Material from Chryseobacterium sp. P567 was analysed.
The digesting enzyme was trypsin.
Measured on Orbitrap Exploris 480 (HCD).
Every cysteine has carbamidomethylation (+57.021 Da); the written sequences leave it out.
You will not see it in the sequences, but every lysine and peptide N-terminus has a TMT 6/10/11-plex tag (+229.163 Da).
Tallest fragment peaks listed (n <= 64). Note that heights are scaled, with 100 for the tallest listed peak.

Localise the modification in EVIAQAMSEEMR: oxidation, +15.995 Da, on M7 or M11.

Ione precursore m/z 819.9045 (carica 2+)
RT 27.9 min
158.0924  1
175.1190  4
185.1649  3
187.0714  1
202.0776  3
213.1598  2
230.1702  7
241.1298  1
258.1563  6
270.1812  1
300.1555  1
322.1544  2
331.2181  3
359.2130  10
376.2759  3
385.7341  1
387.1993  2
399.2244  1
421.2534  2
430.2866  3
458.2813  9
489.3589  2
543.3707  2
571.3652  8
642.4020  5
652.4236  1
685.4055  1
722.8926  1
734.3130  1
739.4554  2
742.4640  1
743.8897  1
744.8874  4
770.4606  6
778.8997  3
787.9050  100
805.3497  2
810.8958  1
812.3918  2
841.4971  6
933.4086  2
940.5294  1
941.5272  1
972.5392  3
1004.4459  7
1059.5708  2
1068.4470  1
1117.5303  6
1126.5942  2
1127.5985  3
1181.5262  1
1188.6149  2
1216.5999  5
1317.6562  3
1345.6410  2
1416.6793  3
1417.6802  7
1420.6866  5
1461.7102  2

Evidence: b7 at 972.5392, b9 at 1188.6149 and b10 at 1317.6562. Fits M11. Does not fit M7. EVIAQAMSEEM(+15.99)R, with M11 as the site.

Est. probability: 99%
Assigned peaks: 175.1190 y1 +R, 322.1544 y2 +M(+15.99), 1068.4470 y9, 1181.5262 y10 +I, 359.2130 b1 +E, 458.2813 b2 +V, 571.3652 b3 +I, 642.4020 b4 +A, 770.4606 b5 +Q, 841.4971 b6 +A, 972.5392 b7 +M, 1059.5708 b8 +S, 1188.6149 b9 +E, 1317.6562 b10 +E, 158.0924 y1-NH3, 258.1563 y2-CH4SO, 387.1993 y3-CH4SO, 734.3130 y6-CH4SO, 805.3497 y7-CH4SO, 933.4086 y8-CH4SO, 1004.4459 y9-CH4SO, 1117.5303 y10-CH4SO, 1216.5999 y11-CH4SO, 331.2181 a1, 430.2866 a2, 543.3707 a3, 742.4640 a5, 787.9050 prec-CH4SO 2+, 810.8958 prec-H2O 2+, 230.1702 tag ion